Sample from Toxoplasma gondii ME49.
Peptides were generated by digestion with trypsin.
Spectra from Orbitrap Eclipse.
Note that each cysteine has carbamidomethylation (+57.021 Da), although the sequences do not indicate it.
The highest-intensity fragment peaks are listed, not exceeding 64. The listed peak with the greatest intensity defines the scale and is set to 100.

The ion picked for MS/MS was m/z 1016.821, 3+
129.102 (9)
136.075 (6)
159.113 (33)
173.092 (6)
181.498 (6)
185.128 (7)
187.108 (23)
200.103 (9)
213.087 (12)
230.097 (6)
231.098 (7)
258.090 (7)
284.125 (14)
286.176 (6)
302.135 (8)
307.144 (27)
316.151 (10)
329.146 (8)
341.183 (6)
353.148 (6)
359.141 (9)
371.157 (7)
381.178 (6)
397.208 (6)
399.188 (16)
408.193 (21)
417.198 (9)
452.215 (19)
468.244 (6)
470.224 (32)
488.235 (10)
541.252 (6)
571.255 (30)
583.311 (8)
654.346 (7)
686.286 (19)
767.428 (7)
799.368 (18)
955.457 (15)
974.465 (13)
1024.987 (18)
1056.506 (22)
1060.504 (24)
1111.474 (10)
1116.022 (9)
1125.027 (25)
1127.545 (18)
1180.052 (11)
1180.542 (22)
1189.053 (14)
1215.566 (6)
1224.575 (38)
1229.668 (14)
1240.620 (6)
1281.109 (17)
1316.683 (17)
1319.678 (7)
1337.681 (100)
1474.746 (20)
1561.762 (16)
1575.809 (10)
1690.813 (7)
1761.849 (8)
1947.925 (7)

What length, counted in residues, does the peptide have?
29 residues long.

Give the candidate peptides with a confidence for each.
SVETALAQEATGEAESHPLATGVLDYTCK (99%)

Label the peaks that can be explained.
129.102 is y1-H2O; 136.075 is imm Y; 159.113 is a2; 173.092 is internal TA; 185.128 is internal AL; 187.108 is b2; 200.103 is internal AQ; 213.087 is internal ET-H2O; 231.098 is internal ET; 284.125 is internal ETA-H2O; 286.176 is internal TAL; 302.135 is internal ETA; 307.144 is y2; 316.151 is b3; 329.146 is internal AQE; 399.188 is b4-H2O; 408.193 is y3; 417.198 is b4; 470.224 is b5-H2O; 488.235 is b5; 571.255 is y4; 583.311 is b6-H2O; 654.346 is b7-H2O; 686.286 is y5; 799.368 is y6; 955.457 is y8; 974.465 is y18++; 1024.987 is y19++; 1056.506 is y9; 1060.504 is y20++; 1116.022 is y21-H2O++; 1125.027 is y21++; 1127.545 is y10; 1180.052 is y22-H2O++; 1180.542 is y22-NH3++; 1189.053 is y22++; 1215.566 is y23-H2O++; 1224.575 is y23++; 1240.620 is y11; 1281.109 is y24++; 1319.678 is y12-H2O; 1337.681 is y12; 1474.746 is y13; 1561.762 is y14; 1690.813 is y15; 1761.849 is y16; 1947.925 is y18